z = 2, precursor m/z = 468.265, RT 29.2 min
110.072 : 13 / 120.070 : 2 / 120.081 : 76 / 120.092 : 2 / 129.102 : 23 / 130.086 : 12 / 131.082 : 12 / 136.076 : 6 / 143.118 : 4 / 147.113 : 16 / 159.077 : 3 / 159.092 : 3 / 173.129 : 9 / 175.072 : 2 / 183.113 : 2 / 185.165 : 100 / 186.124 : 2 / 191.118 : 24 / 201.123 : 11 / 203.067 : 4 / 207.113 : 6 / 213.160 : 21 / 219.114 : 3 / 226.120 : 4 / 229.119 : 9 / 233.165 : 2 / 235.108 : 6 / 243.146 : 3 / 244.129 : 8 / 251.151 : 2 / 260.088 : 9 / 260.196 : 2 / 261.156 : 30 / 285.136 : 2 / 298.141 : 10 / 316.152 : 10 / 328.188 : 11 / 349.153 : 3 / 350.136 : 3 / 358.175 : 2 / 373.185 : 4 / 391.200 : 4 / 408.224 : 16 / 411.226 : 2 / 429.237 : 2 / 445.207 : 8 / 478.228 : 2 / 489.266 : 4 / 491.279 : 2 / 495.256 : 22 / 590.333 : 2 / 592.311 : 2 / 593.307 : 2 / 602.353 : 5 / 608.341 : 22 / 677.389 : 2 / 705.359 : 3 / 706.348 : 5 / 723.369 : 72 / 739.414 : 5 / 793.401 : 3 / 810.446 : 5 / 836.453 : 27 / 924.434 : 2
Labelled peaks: 147.113 y1 +K, 261.156 y2 +N, 408.224 y3 +F, 495.256 y4 +S, 608.341 y5 +L, 723.369 y6 +D, 836.453 y7 +L, 213.160 b2 +VL, 328.188 b3 +D, 129.102 y1-H2O, 130.086 y1-NH3, 243.146 y2-H2O, 244.129 y2-NH3, 391.200 y3-NH3, 478.228 y4-NH3, 590.333 y5-H2O, 705.359 y6-H2O, 706.348 y6-NH3, 185.165 a2, 173.129 LS-CO internal, 183.113 LS-H2O internal, 201.123 LS internal, 207.113 SF-CO internal, 229.119 LD internal, 235.108 SF internal, 298.141 DLS-H2O internal, 316.152 DLS internal, 349.153 SFN internal, 429.237 LDLS internal, 120.081 imm F
Leading candidate: VLDLSFNK (prob. 99%)
Intensity explained: 78%
Residues the ladder does not order: none

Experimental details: Experimental condition: organism: Plasmodium falciparum; strain: NF54; extract: streptavidin pull-down of biotinylated proteins; method: nanoLC-MS/MS Orbitrap Exploris 480 DDA positive mode. The protease here was trypsin. Fragmented using HCD.